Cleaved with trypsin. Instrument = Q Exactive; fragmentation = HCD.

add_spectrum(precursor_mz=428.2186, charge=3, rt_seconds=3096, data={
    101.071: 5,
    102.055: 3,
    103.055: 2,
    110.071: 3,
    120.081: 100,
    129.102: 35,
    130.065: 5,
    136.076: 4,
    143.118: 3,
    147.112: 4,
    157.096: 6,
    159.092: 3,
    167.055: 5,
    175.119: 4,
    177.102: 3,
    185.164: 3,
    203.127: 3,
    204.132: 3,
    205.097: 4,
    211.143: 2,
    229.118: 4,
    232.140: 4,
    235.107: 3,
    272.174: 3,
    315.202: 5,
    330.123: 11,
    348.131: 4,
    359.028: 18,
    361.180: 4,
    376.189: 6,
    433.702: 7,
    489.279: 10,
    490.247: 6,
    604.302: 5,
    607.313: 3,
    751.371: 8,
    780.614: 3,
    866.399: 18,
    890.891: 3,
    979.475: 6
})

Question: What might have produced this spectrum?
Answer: FGVIDFDKEGR
Reliability: 99%

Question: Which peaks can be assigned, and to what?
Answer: 102.055 imm. E, 120.081 imm. F, 129.102 int GV-CO, 157.096 int GV, 175.119 y1, 177.102 a2, 205.097 b2, 229.118 int ID, 232.140 y2, 361.180 y3, 376.189 y6^2, 433.702 y7^2, 489.279 y4, 490.247 y8^2, 604.302 y5, 751.371 y6, 866.399 y7, 979.475 y8

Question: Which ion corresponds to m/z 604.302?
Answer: The peak at m/z 604.302 belongs to y5, i.e. the last 5 residues (DKEGR), charge 1+.

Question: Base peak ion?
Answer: Peak m/z 120.081 -> imm. F: the immonium ion of phenylalanine.

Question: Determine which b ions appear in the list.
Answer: b2.

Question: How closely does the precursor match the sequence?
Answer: The calculated m/z comes out at 428.2191, for an error of -1.1 ppm.